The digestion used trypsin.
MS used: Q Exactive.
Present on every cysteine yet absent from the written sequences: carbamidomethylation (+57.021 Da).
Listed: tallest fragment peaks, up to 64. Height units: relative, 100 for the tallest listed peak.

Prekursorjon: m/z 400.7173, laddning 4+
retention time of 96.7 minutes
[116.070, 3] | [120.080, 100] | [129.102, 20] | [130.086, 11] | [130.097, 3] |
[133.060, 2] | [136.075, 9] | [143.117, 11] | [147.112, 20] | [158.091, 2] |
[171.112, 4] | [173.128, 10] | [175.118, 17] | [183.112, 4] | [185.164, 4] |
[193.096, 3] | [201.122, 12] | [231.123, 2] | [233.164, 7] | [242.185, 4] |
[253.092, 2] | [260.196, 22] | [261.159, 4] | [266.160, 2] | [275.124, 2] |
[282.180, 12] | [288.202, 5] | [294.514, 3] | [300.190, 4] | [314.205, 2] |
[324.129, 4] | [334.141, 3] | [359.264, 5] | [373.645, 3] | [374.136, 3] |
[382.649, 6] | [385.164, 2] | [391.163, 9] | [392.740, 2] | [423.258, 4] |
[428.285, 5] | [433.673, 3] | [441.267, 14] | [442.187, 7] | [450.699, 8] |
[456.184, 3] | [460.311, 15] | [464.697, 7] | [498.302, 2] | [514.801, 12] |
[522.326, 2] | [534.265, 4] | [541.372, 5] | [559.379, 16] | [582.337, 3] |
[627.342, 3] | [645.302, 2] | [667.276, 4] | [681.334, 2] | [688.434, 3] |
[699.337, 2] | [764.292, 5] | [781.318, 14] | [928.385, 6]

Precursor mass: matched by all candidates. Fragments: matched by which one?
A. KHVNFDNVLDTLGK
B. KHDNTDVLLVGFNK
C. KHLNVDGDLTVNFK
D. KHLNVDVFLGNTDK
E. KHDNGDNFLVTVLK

Result: E, KHDNGDNFLVTVLK. The matched b and y ions number 2 for A, 3 for B, 2 for C, 2 for D and 12 for E.

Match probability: 99%
Fragment assignments:
147.112 y1 +K
260.196 y2 +L
359.264 y3 +V
460.311 y4 +T
559.379 y5 +V
266.160 b2 +KH
667.276 b6
334.141 b6++
781.318 b7 +N
391.163 b7++
928.385 b8 +F
464.697 b8++
129.102 y1-H2O
130.086 y1-NH3
242.185 y2-H2O
541.372 y5-H2O
764.292 b7-NH3
382.649 b7-NH3++
456.184 b8-NH3++
173.128 int VT-CO
183.112 int VT-H2O
201.122 int VT
233.164 int FL-CO
253.092 int HD
261.159 int FL
282.180 int VTV-H2O
300.190 int VTV
314.205 int LVT
120.080 immonium F